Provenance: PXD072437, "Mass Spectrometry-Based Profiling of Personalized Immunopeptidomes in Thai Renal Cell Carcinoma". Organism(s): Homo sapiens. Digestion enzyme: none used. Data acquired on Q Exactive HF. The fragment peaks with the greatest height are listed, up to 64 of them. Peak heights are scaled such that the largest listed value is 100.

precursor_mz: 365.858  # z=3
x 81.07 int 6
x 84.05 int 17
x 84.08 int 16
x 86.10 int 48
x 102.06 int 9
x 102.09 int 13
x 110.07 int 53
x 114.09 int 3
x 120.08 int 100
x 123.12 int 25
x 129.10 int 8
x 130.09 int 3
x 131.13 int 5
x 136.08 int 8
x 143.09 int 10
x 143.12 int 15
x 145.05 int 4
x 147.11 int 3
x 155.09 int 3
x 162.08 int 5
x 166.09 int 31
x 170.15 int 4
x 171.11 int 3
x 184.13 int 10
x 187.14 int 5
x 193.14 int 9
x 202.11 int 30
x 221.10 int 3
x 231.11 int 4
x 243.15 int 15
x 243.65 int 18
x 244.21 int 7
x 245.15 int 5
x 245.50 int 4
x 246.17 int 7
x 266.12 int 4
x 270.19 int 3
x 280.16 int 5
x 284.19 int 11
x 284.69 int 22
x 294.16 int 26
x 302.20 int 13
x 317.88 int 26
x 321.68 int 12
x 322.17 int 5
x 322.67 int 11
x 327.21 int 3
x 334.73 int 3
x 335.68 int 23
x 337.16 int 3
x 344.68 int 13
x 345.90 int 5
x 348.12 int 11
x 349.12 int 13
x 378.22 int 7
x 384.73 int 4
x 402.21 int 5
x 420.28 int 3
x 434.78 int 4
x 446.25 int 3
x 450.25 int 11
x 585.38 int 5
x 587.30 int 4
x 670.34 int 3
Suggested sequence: HQAIHTIEF
Est. probability: 98%
Molecular formula: C50H74N14O14
Calculated monoisotopic mass: 1094.5509 Da
Cleavages seen: 6 of 8
From protein: V-type proton ATPase 116 kDa subunit a 3 (TCIRG1, Q13488)
Position in protein: 715-723
Measured neutral mass: 1094.552 Da
Interpreted peaks: 84.05 is E-H2O immonium | 86.10 is L/I immonium | 102.06 is E immonium | 110.07 is H immonium | 120.08 is F immonium | 166.09 is y_1 | 266.12 is b_2 | 294.16 is b_5 2+ | 335.68 is b_6-H2O 2+ | 337.16 is b_3 | 344.68 is b_6 2+ | 450.25 is b_4 | 587.30 is b_5 | 670.34 is b_6-H2O